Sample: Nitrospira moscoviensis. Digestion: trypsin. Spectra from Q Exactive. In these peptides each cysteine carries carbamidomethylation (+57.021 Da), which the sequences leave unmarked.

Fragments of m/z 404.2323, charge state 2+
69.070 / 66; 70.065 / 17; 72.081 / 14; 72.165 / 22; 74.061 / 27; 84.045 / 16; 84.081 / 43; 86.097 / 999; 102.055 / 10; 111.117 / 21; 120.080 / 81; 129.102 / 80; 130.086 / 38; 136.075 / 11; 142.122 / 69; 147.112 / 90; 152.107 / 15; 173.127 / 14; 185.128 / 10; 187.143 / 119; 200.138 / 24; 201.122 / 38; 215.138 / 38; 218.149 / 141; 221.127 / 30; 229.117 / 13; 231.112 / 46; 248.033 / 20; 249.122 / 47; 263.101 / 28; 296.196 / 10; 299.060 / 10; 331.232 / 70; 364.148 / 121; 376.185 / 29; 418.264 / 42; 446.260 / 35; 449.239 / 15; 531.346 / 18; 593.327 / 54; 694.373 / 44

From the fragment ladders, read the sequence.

The uncharged mass of the precursor at m/z 404.2323 (2+) is 806.450 Da.

y ladder (C-terminus first), start = water + proton (19.018):
y1 147.112: +128.094 = K
y2 218.149: +71.037 = A
y3 331.232: +113.083 = L/I
y4 446.260: +115.028 = D
y5 593.327: +147.067 = F
y6 694.373: +101.046 = T
Gap between the last y ion and the whole peptide (MH+): 113.08 = L/I

The match is the peptide ITFDIAK. Its calculated mass is 806.454 Da. The mass differences alone cannot distinguish L from I.

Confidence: firm, 99%
Fragment assignments:
74.061  immonium T
84.081  immonium K-NH3
86.097  immonium L/I
120.080  immonium F
129.102  y1-H2O+
130.086  y1-NH3+
147.112  y1+
185.128  internal IA
187.143  a2+
200.138  y2-H2O+
201.122  y2-NH3+
215.138  b2+
218.149  y2+
221.127  internal TF-CO
229.117  internal DI
231.112  internal TF-H2O
249.122  internal TF
263.101  internal FD
331.232  y3+
364.148  internal TFD
376.185  internal FDI
446.260  y4+
593.327  y5+
694.373  y6+